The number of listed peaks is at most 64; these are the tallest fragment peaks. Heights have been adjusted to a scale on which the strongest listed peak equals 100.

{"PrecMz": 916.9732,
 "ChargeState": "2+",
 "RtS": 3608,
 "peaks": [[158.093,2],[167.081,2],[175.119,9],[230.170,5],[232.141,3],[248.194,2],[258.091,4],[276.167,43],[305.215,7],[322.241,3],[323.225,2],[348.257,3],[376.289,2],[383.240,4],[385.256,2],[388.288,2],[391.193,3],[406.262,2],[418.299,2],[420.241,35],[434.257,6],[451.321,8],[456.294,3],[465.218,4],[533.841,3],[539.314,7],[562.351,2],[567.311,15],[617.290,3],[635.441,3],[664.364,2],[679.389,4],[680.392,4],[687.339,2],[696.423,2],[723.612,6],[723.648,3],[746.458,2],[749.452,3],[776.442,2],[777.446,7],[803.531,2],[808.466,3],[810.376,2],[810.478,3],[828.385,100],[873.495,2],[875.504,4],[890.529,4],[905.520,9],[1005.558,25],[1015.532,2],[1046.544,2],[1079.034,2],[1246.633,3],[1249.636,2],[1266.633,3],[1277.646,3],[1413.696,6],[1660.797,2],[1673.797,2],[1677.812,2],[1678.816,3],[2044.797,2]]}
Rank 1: (+304.21)-DFPILDPNPEDTR
Chance of being right: 0.99
Intensity explained: 66%; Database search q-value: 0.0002; Neutral mass: 1831.932 Da
Fragment matches:
  828.385 y7
  276.167 y2
  420.241 b1
  1005.558 b6
  567.311 b2
  175.119 y1
  539.314 a2
  777.446 b4
  305.215 cleaved tag
  1413.696 y12
  890.529 b5
  749.452 a4
  391.193 y3
  617.290 y5
  1266.633 y11
  664.364 b3
  810.376 y7-H2O
  158.093 y1-NH3

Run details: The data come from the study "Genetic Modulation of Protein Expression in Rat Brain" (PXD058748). This sample is of Rattus norvegicus origin. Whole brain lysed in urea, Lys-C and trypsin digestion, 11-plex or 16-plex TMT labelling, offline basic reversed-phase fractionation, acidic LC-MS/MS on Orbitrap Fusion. Experimental condition: material: whole brain. Digest: trypsin. Acquisition details: instrument Orbitrap Fusion, fragmentation HCD.